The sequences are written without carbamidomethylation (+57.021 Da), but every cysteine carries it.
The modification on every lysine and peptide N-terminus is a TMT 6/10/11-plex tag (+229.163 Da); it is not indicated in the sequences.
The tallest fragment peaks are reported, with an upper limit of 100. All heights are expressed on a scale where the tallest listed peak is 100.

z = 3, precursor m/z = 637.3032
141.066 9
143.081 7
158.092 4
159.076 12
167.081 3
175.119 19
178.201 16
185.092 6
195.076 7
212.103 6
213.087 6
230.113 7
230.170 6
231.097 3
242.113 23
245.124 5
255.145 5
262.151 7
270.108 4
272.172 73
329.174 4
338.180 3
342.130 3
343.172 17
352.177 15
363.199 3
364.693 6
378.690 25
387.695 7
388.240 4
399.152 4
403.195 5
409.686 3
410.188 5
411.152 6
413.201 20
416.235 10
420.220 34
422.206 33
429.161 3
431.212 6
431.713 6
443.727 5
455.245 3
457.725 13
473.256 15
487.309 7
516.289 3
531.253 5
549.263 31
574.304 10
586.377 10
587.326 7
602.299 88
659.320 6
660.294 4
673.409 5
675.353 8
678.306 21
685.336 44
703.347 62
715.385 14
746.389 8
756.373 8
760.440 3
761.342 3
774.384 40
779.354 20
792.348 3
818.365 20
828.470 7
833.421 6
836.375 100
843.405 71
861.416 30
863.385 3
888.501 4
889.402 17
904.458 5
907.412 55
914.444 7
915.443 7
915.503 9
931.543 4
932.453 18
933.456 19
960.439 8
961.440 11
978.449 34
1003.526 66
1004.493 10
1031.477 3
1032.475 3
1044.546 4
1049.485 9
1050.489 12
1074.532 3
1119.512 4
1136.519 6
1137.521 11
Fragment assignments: int(AS-H2O) (141.066), int(AA) (143.081), y1-NH3 (158.092), int(AS) (159.076), y1 (175.119), int(ASA-H2O) (212.103), int(ET-H2O) (213.087), int(ASA) (230.113), cleaved tag (230.170), int(ET) (231.097), y2-NH3 (245.124), y2 (262.151), y3 (363.199), a2 (388.240), y4-NH3 (403.195), y8-H2O 2+ (409.686), b2 (416.235), y4 (420.220), b3-H2O (455.245), b3 (473.256), y5-H2O (531.253), y5 (549.263), a4 (574.304), b4 (602.299), y6-H2O (660.294), a5 (675.353), y6 (678.306), b5-H2O (685.336), b5 (703.347), a6 (746.389), b6-H2O (756.373), y7-H2O (761.342), b6 (774.384), y7 (779.354), y8-H2O (818.365), a7 (833.421), y8 (836.375), b7-H2O (843.405), b7 (861.416), y9-H2O (889.402), a8 (904.458), y9 (907.412), b8-H2O (914.444), b8-H2O iso1 (915.443), b8 (932.453), b8 iso1 (933.456), y10-H2O (960.439), y10 (978.449), y11-H2O (1031.477), y11-H2O iso1 (1032.475), y11 (1049.485), y11 iso1 (1050.489), b10 (1074.532), y12 (1136.519)
Candidate sequences:
#1 GEGETASAAAGTEEGTSR, almost certain, 99%
Elemental formula: C72[13C]4H125N22[15N]O34
Theoretical neutral mass: 1908.8864 Da
Mass error: +0.7 ppm
Cleavages seen: 16 of 17
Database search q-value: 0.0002
From protein: Prolyl 3-hydroxylase OGFOD1 (Ogfod1, Q3U0K8)
Taxon: Mus musculus
Neutral mass: 1908.888 Da

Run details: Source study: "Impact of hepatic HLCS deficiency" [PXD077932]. Organism(s): Mus musculus. Sample conditions: run type: fraction series; material: liver; genotype: Hlcs floxed; time: 24 h fasted; tmt mix: eGFP-injected control and iCre-injected Hlcs liver knockout; fraction: 10. Digestion protease: trypsin. Spectra were recorded on Orbitrap Fusion Lumos using HCD fragmentation.